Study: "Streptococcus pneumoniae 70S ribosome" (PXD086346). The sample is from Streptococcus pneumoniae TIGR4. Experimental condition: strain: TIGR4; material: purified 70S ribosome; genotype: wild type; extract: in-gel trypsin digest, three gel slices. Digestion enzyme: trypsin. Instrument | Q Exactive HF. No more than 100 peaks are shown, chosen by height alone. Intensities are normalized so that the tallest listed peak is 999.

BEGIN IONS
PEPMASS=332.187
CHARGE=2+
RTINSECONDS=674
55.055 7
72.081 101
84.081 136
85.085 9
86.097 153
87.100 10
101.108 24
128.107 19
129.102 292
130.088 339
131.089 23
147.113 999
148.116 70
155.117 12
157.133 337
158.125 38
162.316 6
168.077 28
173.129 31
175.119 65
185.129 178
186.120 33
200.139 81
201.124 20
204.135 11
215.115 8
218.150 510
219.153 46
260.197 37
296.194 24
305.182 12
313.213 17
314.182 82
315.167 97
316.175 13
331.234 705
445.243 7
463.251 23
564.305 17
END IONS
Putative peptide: VTGTSAK 98%
Modified residues: none
Formula: C27H50N8O11
Monoisotopic mass: 662.3599 Da
Backbone bonds with an ion: 5 of 6
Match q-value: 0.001
Protein: Small ribosomal subunit protein bS18 (rpsR, P66472)
Position in protein: 49-55
Taxon: Streptococcus pneumoniae
Order not shown by the fragments: G3-T4
Peak annotations: 147.113 y1, 218.150 y2, 130.088 y1-17, 129.102 y1-18, 84.081 immonium K-17, 72.081 immonium V, 200.139 y2-18, 148.116 y1 iso1, 219.153 y2 iso1, 173.129 a2, 101.108 immonium K, 463.251 y5, 131.089 y1-17 iso1, 201.124 b2, 564.305 y6, 305.182 y3, 85.085 immonium K-17 iso1, 445.243 y5-18